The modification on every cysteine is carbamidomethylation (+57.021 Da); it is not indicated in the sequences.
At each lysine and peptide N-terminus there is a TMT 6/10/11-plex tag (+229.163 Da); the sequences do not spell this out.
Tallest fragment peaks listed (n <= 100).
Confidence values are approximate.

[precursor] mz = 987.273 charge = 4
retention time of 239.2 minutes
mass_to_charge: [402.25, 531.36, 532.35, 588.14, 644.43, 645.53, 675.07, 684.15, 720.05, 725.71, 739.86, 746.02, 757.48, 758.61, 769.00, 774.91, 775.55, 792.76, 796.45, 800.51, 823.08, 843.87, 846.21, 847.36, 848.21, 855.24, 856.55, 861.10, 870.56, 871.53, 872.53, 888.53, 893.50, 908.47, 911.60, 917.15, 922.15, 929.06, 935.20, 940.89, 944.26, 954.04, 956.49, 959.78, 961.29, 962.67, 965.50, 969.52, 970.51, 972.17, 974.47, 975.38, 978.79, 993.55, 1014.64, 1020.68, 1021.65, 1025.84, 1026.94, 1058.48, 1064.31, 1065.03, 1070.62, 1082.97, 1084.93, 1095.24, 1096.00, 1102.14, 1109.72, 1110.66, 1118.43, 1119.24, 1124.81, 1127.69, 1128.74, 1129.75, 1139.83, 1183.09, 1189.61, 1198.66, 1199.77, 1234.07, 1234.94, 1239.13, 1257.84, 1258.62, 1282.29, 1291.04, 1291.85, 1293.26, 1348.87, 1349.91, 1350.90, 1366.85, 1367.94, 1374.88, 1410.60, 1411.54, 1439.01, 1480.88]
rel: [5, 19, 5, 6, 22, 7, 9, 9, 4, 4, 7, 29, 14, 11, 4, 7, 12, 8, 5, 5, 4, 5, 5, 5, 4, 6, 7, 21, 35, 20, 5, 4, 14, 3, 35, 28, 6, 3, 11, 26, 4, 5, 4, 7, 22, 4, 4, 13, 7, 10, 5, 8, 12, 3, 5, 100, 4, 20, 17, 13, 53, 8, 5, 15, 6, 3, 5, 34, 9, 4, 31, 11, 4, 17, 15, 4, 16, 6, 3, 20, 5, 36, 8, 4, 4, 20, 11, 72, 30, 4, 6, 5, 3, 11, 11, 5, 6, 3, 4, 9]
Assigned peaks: y3 at 402.25, y4 at 531.36, y4 isotope at 532.35, y5 at 644.43, y13^2 at 684.15, y6 at 757.48, y16^2 at 856.55, y7 at 870.56, y7 isotope at 871.53, b12^2 at 911.60, b13^2 at 961.29, y8 at 969.52, y8 isotope at 970.51, b14^2 at 1025.84, y9 at 1070.62, y10-H2O or b16-NH3^2 at 1109.72, b16^2 at 1118.43, y10 at 1127.69, y10 isotope at 1128.74, b18^2 at 1234.07, b19^2 at 1291.04, y13-H2O at 1348.87, y13-H2O isotope at 1349.91, y13 at 1366.85, y13 isotope at 1367.94, b21^2 at 1374.88, y14 at 1480.88
Peptide: DVLFLKDCVGSEVENACANPAAGTVILLENLR, 99%
Mods: only the fixed ones; Chemical formula: C166[13C]8H287N43[15N]2O54S2; Monoisotopic mass: 3945.0746 Da; Explained intensity: 38%; Bond coverage: 15 of 31; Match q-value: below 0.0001; From protein: Phosphoglycerate kinase 1 (Pgk1, P16617); Position in protein: 92-123; Taxon: Rattus norvegicus; Precursor neutral mass: 3945.063 Da; Residues whose order the peaks leave open: D1-E12, N15-A16, C17-A18, P20-A21, N30-R32

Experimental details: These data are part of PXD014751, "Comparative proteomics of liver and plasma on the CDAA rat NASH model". In terms of species, the sample is from Rattus norvegicus. Conditions of this sample: strain: Han Wistar (RjHan:WI); time: 12 weeks on diet; diet: CDAA and CSAA animals mixed in one TMT plex. Proteins were subjected to digestion with trypsin. Measured on Orbitrap Fusion Lumos (CID). MS2 resolution: low (0.5 m/z tolerance).